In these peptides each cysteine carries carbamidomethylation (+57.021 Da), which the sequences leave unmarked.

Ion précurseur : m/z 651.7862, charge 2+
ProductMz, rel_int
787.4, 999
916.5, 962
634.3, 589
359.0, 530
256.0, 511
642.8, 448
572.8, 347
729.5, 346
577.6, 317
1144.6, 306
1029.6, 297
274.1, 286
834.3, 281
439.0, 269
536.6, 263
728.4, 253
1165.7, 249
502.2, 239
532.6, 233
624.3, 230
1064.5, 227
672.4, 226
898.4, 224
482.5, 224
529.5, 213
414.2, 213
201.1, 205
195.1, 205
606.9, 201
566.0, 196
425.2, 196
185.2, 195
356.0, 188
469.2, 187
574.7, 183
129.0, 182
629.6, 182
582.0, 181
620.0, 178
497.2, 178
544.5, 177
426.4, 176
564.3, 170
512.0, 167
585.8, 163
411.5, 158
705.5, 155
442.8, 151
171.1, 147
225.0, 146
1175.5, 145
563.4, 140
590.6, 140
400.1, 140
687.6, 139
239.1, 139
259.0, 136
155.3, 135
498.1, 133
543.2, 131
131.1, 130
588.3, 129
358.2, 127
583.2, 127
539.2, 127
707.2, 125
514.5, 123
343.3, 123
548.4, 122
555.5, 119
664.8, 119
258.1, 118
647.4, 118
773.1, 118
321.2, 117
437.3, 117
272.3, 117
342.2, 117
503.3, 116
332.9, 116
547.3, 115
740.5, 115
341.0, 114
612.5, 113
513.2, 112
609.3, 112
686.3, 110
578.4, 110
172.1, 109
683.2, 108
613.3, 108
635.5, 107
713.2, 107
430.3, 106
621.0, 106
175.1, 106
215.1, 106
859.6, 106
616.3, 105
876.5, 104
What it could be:
1) ASDLEDEESAAR(+10.01)	99%
Elemental formula: C44[13C]6H81N11[15N]4O25
Calculated monoisotopic mass: 1301.5611 Da
Mass error: -2.5 ppm
Explained intensity: 26%
Bonds covered: 9 of 11
From protein: Zinc finger CCCH domain-containing protein 18 (ZC3H18, Q86VM9)
Residues: 45-56
Species: Homo sapiens
Measured neutral mass: 1301.558 Da
Peak labels:
ion	m/z
a2+	131.1
y1+	185.2
b3-H2O+ or y2+	256.0
b3+	274.1
y4+	414.2
y5+	543.2
y10++	572.8
y11++	616.3
prec-H2O++	642.8
y6+	672.4
y7+	787.4
y8-H2O+	898.4
y8+	916.5
y10+	1144.6

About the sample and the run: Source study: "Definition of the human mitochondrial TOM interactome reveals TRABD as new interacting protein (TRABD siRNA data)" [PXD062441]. The sample comes from Homo sapiens. Conditions of this sample: strain: HEK293 Flp-In T-REx; material: whole cell lysate; medium: SILAC DMEM high glucose with 10% dialyzed FBS; time: 72 h after siRNA transfection; silac mix: TRABD siRNA versus non-targeting siRNA. The proteins had been digested by trypsin. Spectra from Orbitrap Ascend, fragmentation method HCD. Fragment m/z values are accurate only to about 0.5.